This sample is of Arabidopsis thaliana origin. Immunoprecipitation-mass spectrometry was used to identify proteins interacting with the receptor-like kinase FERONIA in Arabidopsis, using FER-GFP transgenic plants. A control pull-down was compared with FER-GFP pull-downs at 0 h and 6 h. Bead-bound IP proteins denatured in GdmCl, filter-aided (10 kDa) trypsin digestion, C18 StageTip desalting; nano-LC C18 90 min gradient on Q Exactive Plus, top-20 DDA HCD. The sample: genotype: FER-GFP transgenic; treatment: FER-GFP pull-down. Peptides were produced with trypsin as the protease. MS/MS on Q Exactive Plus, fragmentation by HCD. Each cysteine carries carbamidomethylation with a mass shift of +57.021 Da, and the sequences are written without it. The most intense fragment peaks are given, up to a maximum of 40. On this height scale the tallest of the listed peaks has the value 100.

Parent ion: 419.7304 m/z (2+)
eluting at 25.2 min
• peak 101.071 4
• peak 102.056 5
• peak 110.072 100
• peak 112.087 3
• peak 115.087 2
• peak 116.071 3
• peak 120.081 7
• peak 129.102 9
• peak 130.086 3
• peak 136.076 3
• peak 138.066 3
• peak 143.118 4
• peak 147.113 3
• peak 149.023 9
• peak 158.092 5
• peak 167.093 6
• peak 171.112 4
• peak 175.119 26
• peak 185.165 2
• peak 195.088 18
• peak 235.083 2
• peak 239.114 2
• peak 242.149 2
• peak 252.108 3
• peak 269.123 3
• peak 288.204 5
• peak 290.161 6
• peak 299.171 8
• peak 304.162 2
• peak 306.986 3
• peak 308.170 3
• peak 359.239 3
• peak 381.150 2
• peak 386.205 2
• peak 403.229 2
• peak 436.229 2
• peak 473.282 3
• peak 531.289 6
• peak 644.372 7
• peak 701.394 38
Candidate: HGIQVER
How sure: 0.99
Also possible: n/a
Mods: none
Calculated mass: 837.4457 Da
Intensity explained: 78%
Termini: one end was not made by the enzyme
Identified fragments:
- Imm-Q, 101.071
- Imm-E, 102.056
- Imm-H, 110.072
- Imm-R-NH3, 112.087
- int GI-CO, 143.118
- y1-NH3, 158.092
- a2, 167.093
- int GI, 171.112
- y1, 175.119
- b2, 195.088
- int IQ, 242.149
- b3-H2O, 290.161
- int GIQ, 299.171
- y2, 304.162
- b3, 308.170
- y3-NH3, 386.205
- y3, 403.229
- b4, 436.229
- y4, 531.289
- y5, 644.372
- y6, 701.394